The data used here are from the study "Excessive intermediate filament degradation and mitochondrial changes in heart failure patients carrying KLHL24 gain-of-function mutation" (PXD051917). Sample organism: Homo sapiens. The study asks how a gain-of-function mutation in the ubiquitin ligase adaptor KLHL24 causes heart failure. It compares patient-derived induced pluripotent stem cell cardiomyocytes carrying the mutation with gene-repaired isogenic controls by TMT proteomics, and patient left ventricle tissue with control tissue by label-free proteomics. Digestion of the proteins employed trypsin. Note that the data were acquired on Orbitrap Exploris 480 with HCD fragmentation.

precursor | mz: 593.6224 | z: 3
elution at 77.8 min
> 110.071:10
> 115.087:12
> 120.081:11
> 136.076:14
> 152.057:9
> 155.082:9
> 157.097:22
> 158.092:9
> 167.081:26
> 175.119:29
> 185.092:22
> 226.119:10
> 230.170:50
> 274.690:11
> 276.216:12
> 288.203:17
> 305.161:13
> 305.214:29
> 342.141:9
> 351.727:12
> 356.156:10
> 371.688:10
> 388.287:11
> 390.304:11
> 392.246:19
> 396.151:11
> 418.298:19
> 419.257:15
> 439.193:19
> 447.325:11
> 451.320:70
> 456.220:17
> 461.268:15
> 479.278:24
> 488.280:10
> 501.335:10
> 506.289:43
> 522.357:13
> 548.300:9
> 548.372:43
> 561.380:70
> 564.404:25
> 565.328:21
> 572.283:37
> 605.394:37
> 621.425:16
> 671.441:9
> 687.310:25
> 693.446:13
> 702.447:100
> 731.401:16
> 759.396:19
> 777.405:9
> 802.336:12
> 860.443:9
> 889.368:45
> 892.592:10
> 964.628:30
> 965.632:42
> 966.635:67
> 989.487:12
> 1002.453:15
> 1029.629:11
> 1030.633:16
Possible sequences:
1. [TMTpro]-SSNPSISDDSYFR [0.99]
Elemental formula: C70[13C]7H116N18[15N]2O28; Calculated mass: 1777.8443 Da; Mass error: +0.6 ppm; Intensity explained: 25%; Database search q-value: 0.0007; Precursor neutral mass: 1777.845 Da
Peak identities:
  120.081 imm F
  136.076 imm Y
  158.092 y1-17
  175.119 y1
  305.161 y2-17
  305.214 intact tag
  392.246 b1
  461.268 b2-18
  479.278 b2
  565.328 a3
  572.283 y4
  687.310 y5
  759.396 b5-18
  777.405 b5
  802.336 y6
  889.368 y7
  1002.453 y8